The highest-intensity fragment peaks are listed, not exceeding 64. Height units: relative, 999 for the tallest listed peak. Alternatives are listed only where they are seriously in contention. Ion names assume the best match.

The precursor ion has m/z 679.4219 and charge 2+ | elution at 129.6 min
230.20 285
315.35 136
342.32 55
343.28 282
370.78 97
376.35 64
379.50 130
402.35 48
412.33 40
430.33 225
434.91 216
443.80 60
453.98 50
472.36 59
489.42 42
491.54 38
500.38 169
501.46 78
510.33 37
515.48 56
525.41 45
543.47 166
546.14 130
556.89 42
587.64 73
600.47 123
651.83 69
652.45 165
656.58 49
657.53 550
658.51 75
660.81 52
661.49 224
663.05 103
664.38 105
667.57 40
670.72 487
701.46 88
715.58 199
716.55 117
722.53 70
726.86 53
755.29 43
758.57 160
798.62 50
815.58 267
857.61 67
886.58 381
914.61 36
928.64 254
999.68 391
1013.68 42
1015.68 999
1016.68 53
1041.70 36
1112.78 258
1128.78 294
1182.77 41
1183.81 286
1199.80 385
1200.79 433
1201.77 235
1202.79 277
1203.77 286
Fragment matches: 472.36 = y4; 600.47 = y5 +Q; 701.46 = y6 +T; 815.58 = y7 +N; 928.64 = y8 +I; 1015.68 = y9 +S; 343.28 = b1 +[TMT6plex]-L; 430.33 = b2 +S; 543.47 = b3 +I; 657.53 = b4 +N; 758.57 = b5 +T; 886.58 = b6 +Q; 999.68 = b7 +L; 1112.78 = b8 +L; 1183.81 = b9 +A; 798.62 = y7-NH3; 412.33 = b2-H2O; 525.41 = b3-H2O; 315.35 = a1; 402.35 = a2; 515.48 = a3; 670.72 = precursor-H2O++; 658.51 = b4 isotope; 1016.68 = y9 isotope
Shortlist:
1) [TMT6plex]-LSINTQLLAR, high
Modified residues: a TMT 6/10/11-plex tag on the N-terminus
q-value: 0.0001
Organism: Homo sapiens
Measured neutral mass: 1356.829 Da
Residues whose order the peaks leave open: none

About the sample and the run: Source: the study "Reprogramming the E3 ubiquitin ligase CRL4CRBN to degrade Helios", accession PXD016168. The sample comes from Homo sapiens. Recorded for this sample: run type: fraction series; strain: Jurkat; material: cells; health: T-cell acute lymphoblastic leukemia cell line; time: 4 hours; tmt channels: vehicle (DMSO) x3, ALV1 1 µM, ALV2 1 µM; fraction: 21. Digested with trypsin. Instrument = Orbitrap Fusion Lumos; fragmentation = CID. Fragments were measured at unit resolution, so match them within 0.5 m/z.